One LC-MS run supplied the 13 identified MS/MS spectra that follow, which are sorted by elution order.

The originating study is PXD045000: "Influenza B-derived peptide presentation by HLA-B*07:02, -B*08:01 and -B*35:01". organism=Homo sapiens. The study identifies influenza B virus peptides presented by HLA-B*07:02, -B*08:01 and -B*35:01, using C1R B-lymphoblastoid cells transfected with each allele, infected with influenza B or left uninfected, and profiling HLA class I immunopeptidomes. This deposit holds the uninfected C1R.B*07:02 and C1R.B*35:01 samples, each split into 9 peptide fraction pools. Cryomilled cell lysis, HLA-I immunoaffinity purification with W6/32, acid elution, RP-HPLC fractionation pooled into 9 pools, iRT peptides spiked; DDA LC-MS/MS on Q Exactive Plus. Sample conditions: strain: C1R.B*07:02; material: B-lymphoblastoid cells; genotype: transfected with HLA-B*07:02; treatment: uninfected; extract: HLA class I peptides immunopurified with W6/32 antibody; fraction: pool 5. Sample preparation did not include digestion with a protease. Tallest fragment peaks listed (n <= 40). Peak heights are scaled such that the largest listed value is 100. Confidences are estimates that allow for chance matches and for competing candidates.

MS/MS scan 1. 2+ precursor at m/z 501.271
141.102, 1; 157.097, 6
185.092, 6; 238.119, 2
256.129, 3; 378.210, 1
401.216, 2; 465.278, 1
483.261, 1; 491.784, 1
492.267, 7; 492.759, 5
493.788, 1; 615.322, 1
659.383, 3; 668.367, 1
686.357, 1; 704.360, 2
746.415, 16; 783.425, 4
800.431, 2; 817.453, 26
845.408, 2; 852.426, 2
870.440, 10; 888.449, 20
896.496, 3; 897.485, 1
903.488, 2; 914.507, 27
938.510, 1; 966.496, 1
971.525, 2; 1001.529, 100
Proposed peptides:
  SPASQRKDL: very high, 99%
Cleavages seen: 6 of 8; Neutral mass: 1000.527 Da
Peak assignments: y8 at 914.507 | y7 at 817.453 | y6 at 746.415 | b8 at 870.440 | prec-18^2 at 492.267 | a2 at 157.097 | b2 at 185.092 | prec-17^2 at 492.759 | y8-18 at 896.496 | y5 at 659.383 | b3 at 256.129 | b3-18 at 238.119 | b8-18 at 852.426 | y7-17 at 800.431 | b7^2 at 378.210 | y8-17 at 897.485

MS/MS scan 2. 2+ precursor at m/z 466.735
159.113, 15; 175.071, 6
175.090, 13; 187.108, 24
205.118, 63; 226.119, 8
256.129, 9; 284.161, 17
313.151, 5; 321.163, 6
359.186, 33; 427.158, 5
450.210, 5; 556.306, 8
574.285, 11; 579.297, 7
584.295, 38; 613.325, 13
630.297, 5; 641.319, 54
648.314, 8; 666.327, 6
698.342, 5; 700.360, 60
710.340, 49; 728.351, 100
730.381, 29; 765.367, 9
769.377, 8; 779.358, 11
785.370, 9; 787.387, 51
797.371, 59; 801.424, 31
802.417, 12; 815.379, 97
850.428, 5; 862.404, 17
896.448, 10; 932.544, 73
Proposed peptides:
  MARPQGSSV: very high, 99%
Cleavages seen: 7 of 8; Neutral mass: 931.455 Da
Peak assignments: b7 at 728.351 | b8 at 815.379 | y2 at 205.118 | a7 at 700.360 | b8-18 at 797.371 | b6 at 641.319 | a8 at 787.387 | b7-18 at 710.340 | b5 at 584.295 | b3 at 359.186 | y8 at 801.424 | y7 at 730.381 | y2-18 at 187.108 | a2 at 175.090 | a6 at 613.325 | y6 at 574.285 | a5 at 556.306 | PQ internal at 226.119 | SS internal at 175.071 | b6^2 at 321.163

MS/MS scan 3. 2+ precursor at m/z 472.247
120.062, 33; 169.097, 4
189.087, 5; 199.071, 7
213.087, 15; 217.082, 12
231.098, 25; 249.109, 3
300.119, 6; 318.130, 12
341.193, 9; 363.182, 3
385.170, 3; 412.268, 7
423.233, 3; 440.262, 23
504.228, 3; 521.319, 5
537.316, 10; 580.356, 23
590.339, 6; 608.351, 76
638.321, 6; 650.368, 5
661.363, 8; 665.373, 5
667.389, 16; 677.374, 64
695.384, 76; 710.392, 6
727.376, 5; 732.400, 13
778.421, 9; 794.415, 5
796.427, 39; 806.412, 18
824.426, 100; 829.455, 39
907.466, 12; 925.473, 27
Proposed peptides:
  SPRVPASET: very high, 99%
Cleavages seen: 6 of 8; Neutral mass: 942.479 Da
Peak assignments: b8 at 824.426 | b6 at 608.351 | b7 at 695.384 | b7-18 at 677.374 | a8 at 796.427 | y2-18 at 231.098 | b4 at 440.262 | a6 at 580.356 | b8-18 at 806.412 | a7 at 667.389 | SE internal at 217.082 | y3-18 at 318.130 | b5 at 537.316 | b3 at 341.193 | a4 at 412.268 | SE-18 internal at 199.071 | b6-18 at 590.339 | PRVPA internal at 521.319 | SE-28 internal at 189.087 | PA internal at 169.097 | y5 at 504.228 | y2 at 249.109 | PASE internal at 385.170 | b4-17 at 423.233

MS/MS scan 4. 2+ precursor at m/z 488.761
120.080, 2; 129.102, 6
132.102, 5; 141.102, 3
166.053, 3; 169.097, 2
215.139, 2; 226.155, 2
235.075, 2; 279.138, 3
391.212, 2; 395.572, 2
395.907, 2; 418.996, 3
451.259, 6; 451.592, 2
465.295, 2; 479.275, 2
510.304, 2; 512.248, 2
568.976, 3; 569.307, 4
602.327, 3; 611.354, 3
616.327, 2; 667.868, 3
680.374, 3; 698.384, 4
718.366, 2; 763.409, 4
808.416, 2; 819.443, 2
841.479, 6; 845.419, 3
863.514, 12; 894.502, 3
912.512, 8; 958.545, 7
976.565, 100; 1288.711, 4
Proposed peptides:
  APKNVTSM[+15.9949]I: high, 90%
Cleavages seen: 5 of 8; Neutral mass: 975.507 Da
Peak assignments: y8-64 at 841.479 | y1 at 132.102 | b7 at 698.384 | b7-18 at 680.374 | b8 at 845.419 | a2 at 141.102 | y2 at 279.138 | b6 at 611.354 | b5 at 510.304 | b2 at 169.097 | y2-64 at 215.139 | y6-64 at 616.327

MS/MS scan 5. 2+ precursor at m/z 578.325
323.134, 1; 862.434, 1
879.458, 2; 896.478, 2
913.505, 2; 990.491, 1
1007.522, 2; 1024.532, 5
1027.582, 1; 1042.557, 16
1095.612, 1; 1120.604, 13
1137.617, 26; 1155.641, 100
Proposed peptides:
  QPNMRLRQL: high, 90%
Cleavages seen: 3 of 8; Neutral mass: 1154.635 Da
Peak assignments: prec at 1155.641 | b8 at 1024.532 | b7 at 896.478 | b8-17 at 1007.522 | y7-17 at 913.505 | b7-17 at 879.458 | y8 at 1027.582 | b3-17 at 323.134

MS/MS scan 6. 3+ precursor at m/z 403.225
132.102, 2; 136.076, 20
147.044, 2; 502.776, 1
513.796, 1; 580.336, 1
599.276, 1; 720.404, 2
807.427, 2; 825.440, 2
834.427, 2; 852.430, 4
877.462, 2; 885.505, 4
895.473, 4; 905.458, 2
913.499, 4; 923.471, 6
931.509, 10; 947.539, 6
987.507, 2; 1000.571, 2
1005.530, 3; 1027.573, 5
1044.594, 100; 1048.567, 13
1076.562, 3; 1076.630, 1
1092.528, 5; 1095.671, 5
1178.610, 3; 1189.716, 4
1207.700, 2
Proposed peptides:
  YPARYRPTAL: very high, 99%
Cleavages seen: 6 of 9; Neutral mass: 1206.653 Da
Peak assignments: y9 at 1044.594 | imm. Y at 136.076 | a9 at 1048.567 | y8 at 947.539 | y9-17 at 1027.573 | b9 at 1076.562 | b8 at 1005.530 | y1 at 132.102 | b8-18 at 987.507 | b6 at 807.427 | y6 at 720.404 | y9-18^2 at 513.796

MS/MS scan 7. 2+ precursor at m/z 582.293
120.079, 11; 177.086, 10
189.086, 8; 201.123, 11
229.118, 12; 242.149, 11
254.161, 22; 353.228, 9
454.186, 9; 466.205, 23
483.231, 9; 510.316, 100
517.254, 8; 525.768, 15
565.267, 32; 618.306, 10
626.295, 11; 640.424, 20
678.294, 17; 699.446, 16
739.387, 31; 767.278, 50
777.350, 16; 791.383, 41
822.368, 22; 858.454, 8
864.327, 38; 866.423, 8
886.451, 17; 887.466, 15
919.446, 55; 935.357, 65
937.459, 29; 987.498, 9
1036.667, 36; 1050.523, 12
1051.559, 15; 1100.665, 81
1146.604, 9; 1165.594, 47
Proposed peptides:
  RPNGNSLFTSA: high, 90%
Cleavages seen: 5 of 10; Neutral mass: 1162.571 Da
Peak assignments: b7 at 739.387 | b2 at 254.161 | b8 at 886.451 | imm. F at 120.079 | b6 at 626.295 | y2 at 177.086 | b9 at 987.498 | a8 at 858.454

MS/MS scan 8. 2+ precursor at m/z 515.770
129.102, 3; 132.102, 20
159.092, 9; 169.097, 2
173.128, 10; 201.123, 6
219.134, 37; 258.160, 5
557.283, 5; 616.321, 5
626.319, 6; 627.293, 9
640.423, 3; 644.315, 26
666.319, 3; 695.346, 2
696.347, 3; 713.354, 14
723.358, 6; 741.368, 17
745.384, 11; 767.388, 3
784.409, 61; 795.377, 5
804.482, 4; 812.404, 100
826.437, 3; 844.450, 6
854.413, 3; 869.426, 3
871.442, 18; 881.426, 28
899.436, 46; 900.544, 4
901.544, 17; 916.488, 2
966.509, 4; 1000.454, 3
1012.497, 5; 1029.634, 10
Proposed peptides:
  WVRDSPASL: very high, 99%
Cleavages seen: 7 of 8; Neutral mass: 1029.525 Da
Peak assignments: b7 at 812.404 | a7 at 784.409 | b8 at 899.436 | y2 at 219.134 | b8-18 at 881.426 | b5 at 644.315 | y1 at 132.102 | a8 at 871.442 | b6 at 741.368 | y7 at 745.384 | b5-17 at 627.293 | imm. W at 159.092 | b6-18 at 723.358 | y8 at 844.450 | y2-18 at 201.123 | a5 at 616.321 | b7-17 at 795.377 | a2 at 258.160 | b4 at 557.283 | y8-18 at 826.437 | PA internal at 169.097

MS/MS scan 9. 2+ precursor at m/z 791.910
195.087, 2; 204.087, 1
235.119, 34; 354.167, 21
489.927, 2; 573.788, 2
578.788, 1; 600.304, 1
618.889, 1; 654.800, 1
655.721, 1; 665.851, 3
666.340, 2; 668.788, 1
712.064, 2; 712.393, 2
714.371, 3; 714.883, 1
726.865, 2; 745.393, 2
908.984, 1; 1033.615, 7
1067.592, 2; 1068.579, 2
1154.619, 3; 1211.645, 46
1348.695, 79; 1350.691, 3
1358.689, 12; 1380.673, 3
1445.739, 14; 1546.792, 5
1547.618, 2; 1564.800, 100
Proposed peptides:
  HPHGSYSRLPFTAL: high, 90%
Cleavages seen: 6 of 13; Neutral mass: 1581.805 Da
Peak assignments: y12 at 1348.695 | y11 at 1211.645 | b2 at 235.119 | b3-18 at 354.167 | y13 at 1445.739 | y13-18^2 at 714.371 | y10 at 1154.619 | b12 at 1380.673 | y12-18^2 at 665.851 | HG internal at 195.087 | y12-17^2 at 666.340 | y9 at 1067.592

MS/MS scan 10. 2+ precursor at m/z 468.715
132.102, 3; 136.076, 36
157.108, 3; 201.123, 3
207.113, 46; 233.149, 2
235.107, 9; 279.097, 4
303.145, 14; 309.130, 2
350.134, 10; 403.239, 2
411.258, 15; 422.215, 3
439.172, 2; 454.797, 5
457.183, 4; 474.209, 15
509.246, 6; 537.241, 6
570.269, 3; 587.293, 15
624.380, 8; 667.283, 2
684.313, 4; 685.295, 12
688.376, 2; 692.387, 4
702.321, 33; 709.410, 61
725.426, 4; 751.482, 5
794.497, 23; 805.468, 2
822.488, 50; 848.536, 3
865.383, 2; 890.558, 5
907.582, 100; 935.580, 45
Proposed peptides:
  AYDIGNHF: very high, 99%
Cleavages seen: 5 of 7; Neutral mass: 935.415 Da
Peak assignments: a2 at 207.113 | imm. Y at 136.076 | y6 at 702.321 | y4 at 474.209 | y5 at 587.293 | y2 at 303.145 | y6-17 at 685.295 | b3 at 350.134 | b2 at 235.107 | y4-17 at 457.183 | y6-18 at 684.313 | y5-17 at 570.269 | IGNH internal at 422.215 | GNH internal at 309.130 | y7 at 865.383

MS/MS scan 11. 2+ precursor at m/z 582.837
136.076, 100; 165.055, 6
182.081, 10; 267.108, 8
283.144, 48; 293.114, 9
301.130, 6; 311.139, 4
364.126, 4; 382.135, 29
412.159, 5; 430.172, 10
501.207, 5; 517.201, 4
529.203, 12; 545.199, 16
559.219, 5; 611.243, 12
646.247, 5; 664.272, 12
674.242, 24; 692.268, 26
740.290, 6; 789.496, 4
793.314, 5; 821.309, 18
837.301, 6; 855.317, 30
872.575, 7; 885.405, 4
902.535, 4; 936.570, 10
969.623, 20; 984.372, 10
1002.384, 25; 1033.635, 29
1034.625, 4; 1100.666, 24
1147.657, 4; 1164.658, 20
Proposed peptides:
  MPFLRKM[+15.9949]LI: high, 90%
Cleavages seen: 3 of 8; Neutral mass: 1163.659 Da
Peak assignments: y8 at 1033.635 | y8-64 at 969.623 | prec at 1164.658 | y7 at 936.570 | y7-64 at 872.575 | y6 at 789.496

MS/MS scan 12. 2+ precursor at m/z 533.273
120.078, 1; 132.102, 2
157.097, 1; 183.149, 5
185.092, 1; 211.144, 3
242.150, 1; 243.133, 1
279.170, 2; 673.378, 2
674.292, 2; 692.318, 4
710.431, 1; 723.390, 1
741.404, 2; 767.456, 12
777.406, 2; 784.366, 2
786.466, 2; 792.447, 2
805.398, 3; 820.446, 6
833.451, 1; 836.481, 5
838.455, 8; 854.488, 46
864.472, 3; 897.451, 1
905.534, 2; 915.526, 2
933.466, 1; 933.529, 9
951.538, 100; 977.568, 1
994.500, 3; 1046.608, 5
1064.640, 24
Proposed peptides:
  APIM[+15.9949]SRFDL: high, 90%
Cleavages seen: 4 of 8; Neutral mass: 1064.531 Da
Peak assignments: y8 at 994.500 | y6 at 784.366 | y1 at 132.102 | y7 at 897.451 | y7-64 at 833.451
Probably mixed in: LPSGFRKFL/2 at m/z 532.82, with b2 at 211.144 | y2 at 279.170 | y5 at 710.431 | y6 at 767.456 | b7 at 786.466 | y7 at 854.488 | b8 at 933.529 | y8 at 951.538

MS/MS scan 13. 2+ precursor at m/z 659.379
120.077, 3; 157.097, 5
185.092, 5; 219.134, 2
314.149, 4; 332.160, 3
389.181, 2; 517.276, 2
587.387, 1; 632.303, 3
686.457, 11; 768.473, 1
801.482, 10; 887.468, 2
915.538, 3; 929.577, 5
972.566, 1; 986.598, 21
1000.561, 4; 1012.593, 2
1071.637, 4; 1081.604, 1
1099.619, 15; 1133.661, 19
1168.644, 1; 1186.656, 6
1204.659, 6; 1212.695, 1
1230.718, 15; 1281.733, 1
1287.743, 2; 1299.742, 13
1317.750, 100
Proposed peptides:
  SPFGKDVRLVSL: very high, 99%
Cleavages seen: 11 of 11; Neutral mass: 1316.743 Da
Peak assignments: prec at 1317.750 | y9 at 986.598 | y10 at 1133.661 | y11 at 1230.718 | b10 at 1099.619 | y6 at 686.457 | y7 at 801.482 | b11 at 1186.656 | b2 at 185.092 | y8 at 929.577 | a2 at 157.097 | b3-18 at 314.149 | b9 at 1000.561 | b6 at 632.303 | b3 at 332.160 | y2 at 219.134 | b8 at 887.468 | b4 at 389.181 | b5 at 517.276 | y5 at 587.387 | b11-18 at 1168.644 | a9 at 972.566 | b10-18 at 1081.604